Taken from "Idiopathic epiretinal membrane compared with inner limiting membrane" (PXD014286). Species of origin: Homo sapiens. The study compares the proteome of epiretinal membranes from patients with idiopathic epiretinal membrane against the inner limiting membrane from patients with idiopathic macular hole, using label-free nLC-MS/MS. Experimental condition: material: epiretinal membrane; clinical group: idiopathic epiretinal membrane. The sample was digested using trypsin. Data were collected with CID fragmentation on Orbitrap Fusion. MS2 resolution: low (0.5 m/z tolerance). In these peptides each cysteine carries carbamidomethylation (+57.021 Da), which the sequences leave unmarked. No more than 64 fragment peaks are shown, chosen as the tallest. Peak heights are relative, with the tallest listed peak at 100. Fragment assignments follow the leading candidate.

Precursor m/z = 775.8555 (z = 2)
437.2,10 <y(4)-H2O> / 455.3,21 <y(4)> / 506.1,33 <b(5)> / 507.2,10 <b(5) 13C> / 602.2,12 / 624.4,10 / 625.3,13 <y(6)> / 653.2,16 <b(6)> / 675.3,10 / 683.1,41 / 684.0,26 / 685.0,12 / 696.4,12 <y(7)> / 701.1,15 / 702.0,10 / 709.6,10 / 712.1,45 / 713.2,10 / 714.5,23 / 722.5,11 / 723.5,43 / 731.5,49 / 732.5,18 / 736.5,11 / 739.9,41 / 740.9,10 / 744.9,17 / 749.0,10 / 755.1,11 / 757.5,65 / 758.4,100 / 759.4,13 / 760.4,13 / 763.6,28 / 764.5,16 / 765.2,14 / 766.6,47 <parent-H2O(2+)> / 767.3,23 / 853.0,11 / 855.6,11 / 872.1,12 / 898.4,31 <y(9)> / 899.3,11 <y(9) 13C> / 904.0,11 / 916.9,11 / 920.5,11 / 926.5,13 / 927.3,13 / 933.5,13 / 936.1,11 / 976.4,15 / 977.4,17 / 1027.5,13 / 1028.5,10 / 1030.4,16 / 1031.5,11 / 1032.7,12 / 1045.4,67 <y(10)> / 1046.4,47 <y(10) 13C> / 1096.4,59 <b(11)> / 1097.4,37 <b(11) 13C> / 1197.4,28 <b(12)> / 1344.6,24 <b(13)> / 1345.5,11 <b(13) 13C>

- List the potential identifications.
  1) DYAGVFSDAGLTFTS (0.99)

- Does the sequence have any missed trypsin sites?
  Missed cleavages: none.

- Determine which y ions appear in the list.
  y4, y6, y7, y9 and y10.